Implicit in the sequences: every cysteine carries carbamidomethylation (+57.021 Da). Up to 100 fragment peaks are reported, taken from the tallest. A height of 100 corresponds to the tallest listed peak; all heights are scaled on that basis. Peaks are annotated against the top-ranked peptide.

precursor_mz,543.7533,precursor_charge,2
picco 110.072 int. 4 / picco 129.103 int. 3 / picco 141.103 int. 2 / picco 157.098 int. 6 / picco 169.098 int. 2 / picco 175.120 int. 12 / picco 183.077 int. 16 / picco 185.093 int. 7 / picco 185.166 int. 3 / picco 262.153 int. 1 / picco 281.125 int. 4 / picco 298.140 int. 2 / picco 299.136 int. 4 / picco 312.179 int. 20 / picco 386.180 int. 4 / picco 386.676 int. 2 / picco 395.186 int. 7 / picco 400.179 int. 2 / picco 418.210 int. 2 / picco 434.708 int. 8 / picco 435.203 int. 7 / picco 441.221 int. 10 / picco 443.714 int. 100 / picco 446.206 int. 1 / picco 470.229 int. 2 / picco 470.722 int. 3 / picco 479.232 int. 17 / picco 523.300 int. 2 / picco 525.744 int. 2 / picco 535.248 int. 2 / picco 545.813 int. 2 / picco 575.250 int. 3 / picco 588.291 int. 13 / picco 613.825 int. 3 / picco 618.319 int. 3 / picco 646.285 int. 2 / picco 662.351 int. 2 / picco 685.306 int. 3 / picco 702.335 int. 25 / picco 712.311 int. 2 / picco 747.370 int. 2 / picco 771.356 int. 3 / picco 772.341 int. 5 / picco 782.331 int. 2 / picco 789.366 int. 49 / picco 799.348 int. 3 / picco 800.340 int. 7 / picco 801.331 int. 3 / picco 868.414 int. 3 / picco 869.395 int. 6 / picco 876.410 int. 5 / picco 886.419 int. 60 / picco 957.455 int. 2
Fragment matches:
mz,ion
175.12,y1+
312.18,y2+
441.22,y3+
588.29,y4+
702.34,y5+
789.37,y6+
395.19,y6++
886.42,y7+
443.71,y7++
957.46,y8+
479.23,y8++
298.14,b3+
646.29,b6+
685.31,y5-NH3+
771.36,y6-H2O+
772.34,y6-NH3+
386.18,y6-H2O++
386.68,y6-NH3++
868.41,y7-H2O+
869.40,y7-NH3+
434.71,y7-H2O++
435.20,y7-NH3++
470.23,y8-H2O++
470.72,y8-NH3++
183.08,b2-H2O+
141.10,internal AP-CO
157.10,internal PS-CO
169.10,internal AP
185.09,internal PS
281.13,internal PSN-H2O
299.14,internal PSN
446.21,internal PSNF
575.25,internal PSNFE
712.31,internal PSNFEH
110.07,immonium H
Rank 1: [Acetyl]-SAPSNFEHR
Reliability: 99%
Molecular formula: C46H67N15O16; Explained intensity: 89%; Bonds covered: 8 of 8; Protein match: Serine/threonine-protein kinase PAK 4 (PAK4, O96013); Residues: 12-20; Organism: Homo sapiens; Precursor neutral mass: 1085.492 Da; Residues the ladder does not order: none

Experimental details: Species: Homo sapiens. Note that fragmentation was by HCD.